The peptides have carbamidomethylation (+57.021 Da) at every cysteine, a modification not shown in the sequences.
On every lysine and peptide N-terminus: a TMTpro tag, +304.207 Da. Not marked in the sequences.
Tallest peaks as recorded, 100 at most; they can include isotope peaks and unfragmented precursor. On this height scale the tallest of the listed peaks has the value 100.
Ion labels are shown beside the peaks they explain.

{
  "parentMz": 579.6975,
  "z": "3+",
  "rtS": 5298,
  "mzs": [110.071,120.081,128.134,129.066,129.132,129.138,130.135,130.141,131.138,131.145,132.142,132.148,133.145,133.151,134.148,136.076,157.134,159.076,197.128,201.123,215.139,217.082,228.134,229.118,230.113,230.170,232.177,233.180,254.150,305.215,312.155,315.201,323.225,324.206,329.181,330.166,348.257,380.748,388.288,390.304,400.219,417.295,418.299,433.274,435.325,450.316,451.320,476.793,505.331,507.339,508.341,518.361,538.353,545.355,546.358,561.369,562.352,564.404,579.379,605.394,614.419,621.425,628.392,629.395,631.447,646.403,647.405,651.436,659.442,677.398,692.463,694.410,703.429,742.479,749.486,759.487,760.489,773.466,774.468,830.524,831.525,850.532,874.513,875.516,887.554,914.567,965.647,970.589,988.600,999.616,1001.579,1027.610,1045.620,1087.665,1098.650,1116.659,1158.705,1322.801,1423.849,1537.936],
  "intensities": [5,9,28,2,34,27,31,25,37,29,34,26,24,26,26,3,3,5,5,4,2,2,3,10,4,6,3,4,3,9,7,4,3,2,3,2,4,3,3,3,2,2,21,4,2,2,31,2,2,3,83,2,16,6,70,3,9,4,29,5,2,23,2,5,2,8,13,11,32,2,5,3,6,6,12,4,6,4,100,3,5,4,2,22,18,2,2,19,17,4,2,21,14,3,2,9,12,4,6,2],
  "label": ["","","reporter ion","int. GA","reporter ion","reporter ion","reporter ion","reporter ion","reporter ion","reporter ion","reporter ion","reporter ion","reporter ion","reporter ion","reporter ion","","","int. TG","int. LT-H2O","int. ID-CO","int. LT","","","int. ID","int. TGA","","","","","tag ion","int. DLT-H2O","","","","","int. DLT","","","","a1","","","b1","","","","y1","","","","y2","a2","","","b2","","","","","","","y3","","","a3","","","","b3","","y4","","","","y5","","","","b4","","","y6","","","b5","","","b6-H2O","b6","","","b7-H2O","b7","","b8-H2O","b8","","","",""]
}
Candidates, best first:
1) LQIDLTGALGK: secure
Molecular formula: C66[13C]14H139N15[15N]4O22
Mass error: +0.8 ppm
Share of listed intensity explained: 75%
Backbone bonds with an ion: 10 of 10
Precursor neutral mass: 1736.071 Da
Order taken from the database: none

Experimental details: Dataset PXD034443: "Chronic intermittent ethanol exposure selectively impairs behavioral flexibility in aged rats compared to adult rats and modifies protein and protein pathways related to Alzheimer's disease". The origin of the sample is Rattus norvegicus. Conditions of this sample: material: hippocampus; time: aged (70 weeks old at start); tmt mix: ethanol gavage and water gavage rats; fraction: 5. Digestion protease: trypsin. Data acquired on Q Exactive HF.